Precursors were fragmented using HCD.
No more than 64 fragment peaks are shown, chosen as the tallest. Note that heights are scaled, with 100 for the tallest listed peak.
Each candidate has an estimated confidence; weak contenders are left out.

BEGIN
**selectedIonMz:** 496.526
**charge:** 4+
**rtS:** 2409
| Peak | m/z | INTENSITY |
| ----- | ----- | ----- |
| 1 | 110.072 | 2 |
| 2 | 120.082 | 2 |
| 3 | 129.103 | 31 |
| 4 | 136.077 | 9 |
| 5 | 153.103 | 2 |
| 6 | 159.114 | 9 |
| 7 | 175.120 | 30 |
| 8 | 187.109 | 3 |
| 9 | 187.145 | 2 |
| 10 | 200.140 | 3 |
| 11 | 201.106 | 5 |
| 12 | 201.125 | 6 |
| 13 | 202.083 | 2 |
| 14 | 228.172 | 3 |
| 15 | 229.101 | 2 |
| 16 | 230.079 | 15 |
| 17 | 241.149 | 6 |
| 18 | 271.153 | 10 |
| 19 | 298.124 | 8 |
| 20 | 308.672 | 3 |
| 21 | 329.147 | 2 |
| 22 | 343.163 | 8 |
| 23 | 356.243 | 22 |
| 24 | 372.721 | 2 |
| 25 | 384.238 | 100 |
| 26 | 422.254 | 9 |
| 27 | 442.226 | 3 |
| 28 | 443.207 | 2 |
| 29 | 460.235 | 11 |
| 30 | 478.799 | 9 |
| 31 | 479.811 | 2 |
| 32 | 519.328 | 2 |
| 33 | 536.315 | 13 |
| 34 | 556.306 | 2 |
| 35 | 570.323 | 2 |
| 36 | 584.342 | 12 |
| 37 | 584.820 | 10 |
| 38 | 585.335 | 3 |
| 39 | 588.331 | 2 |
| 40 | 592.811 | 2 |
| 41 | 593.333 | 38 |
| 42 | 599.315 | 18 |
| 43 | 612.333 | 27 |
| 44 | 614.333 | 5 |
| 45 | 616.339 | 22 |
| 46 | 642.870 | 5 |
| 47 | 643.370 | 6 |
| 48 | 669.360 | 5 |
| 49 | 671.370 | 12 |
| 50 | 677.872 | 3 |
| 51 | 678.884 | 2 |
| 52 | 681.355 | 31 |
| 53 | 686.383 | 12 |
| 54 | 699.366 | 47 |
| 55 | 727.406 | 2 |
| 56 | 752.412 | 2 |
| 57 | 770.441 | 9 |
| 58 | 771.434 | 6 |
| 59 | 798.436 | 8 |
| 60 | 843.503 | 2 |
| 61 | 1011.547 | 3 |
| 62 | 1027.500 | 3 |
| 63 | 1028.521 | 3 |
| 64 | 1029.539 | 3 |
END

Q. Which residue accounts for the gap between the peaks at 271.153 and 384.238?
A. The spacing of 113.085 matches leucine or isoleucine (L/I), whose residue mass is 113.084.

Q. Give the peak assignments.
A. [(175.120, "y1 +R"), (616.339, "y5"), (308.672, "y5++"), (372.721, "y6++ +K"), (843.503, "y7 +V"), (422.254, "y7++"), (478.799, "y8++ +I"), (536.315, "y9++ +D"), (593.333, "y10++ +N"), (642.870, "y11++ +V"), (686.383, "y12++ +S"), (271.153, "b2 +RN"), (384.238, "b3 +I"), (241.149, "b4++ +P"), (612.333, "b5 +M"), (699.366, "b6 +S"), (798.436, "b7 +V"), (1027.500, "b9 +ND"), (599.315, "y5-NH3"), (727.406, "y6-NH3"), (584.820, "y10-NH3++"), (677.872, "y12-NH3++"), (681.355, "b6-H2O"), (752.412, "b14-H2O++"), (356.243, "a3"), (584.342, "a5"), (671.370, "a6"), (770.441, "a7"), (159.114, "int. SV-CO"), (187.109, "int. SV"), (201.106, "int. PM-CO"), (202.083, "int. ND-CO"), (228.172, "int. VK"), (229.101, "int. PM"), (230.079, "int. ND"), (329.147, "int. VND"), (343.163, "int. NDI"), (442.226, "int. PGMR"), (643.370, "y11++ 13C")]

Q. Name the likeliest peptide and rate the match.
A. RNIPMSVNDIVKPGMRR
Reliability: 0.99
Alternatives: none close